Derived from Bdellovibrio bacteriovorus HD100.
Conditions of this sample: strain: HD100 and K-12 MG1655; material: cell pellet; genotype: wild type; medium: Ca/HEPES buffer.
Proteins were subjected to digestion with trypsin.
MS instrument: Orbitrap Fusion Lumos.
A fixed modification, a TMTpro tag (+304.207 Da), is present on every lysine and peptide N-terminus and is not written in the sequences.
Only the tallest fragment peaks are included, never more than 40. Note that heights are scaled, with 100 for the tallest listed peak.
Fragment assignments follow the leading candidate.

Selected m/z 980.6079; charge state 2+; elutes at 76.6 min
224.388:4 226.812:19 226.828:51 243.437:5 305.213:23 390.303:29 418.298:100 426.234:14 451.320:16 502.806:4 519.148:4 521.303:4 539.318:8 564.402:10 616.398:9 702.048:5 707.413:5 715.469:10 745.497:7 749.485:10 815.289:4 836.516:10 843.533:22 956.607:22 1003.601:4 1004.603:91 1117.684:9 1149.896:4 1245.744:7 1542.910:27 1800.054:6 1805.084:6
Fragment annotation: 451.320 is y1 | 564.402 is y2 | 749.485 is y4 | 836.516 is y5 | 1004.603 is y7 | 502.806 is y7^2 | 1117.684 is y8 | 1245.744 is y9 | 1542.910 is y12 | 418.298 is b1 | 616.398 is b3 | 715.469 is b4 | 843.533 is b5 | 956.607 is b6 | 390.303 is a1 | 426.234 is int PTVQ | 539.318 is int PTVQI | 305.213 is intact tag
Suggested sequence: IPTVQIPASGQLK
Certainty: 99%
Modifications: only the fixed ones
Chemical formula: C77[13C]14H156N18[15N]4O24
Monoisotopic mass: 1959.2014 Da
Precursor error: -0.1 ppm
Explained intensity: 77%
Bonds covered: 9 of 12
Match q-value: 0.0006
Source protein: Iron-sulfur cluster-binding protein (Bd2614, Q6MK02)
Residues: 428-440
Taxon: Bdellovibrio bacteriovorus
Order not fixed by the main ion series: P2-T3, P7-A8, G10-Q11